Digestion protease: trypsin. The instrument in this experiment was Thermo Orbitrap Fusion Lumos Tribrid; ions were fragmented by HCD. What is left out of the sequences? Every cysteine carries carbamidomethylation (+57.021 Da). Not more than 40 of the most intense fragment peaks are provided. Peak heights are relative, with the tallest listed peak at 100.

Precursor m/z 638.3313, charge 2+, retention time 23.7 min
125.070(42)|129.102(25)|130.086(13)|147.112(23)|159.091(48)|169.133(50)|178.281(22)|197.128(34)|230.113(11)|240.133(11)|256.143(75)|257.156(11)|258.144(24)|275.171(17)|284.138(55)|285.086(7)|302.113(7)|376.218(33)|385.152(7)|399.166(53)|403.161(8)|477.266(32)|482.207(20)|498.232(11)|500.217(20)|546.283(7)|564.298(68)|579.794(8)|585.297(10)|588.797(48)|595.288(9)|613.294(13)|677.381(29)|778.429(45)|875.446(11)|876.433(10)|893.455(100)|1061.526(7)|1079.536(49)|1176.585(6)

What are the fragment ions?
129.102 is y1-H2O, 130.086 is y1-NH3, 147.112 is y1, 159.091 is imm. W, 169.133 is a2, 197.128 is b2, 230.113 is int. TQ, 256.143 is int. PW-CO, 258.144 is y2-NH3, 275.171 is y2, 284.138 is int. PW, 302.113 is int. WD, 376.218 is y3, 385.152 is int. WDT-H2O, 399.166 is int. PWD, 403.161 is int. WDT, 477.266 is y4, 498.232 is b4, 546.283 is y5-H2O, 564.298 is y5, 579.794 is y10-H2O^2, 588.797 is y10^2, 613.294 is int. PWDTL, 677.381 is y6, 778.429 is y7, 875.446 is y8-H2O, 876.433 is y8-NH3, 893.455 is y8, 1061.526 is y9-H2O, 1079.536 is y9, 1176.585 is y10

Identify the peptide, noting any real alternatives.
VPWDTLSTTQK (firm, 99%)

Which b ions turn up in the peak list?
b2 and b4.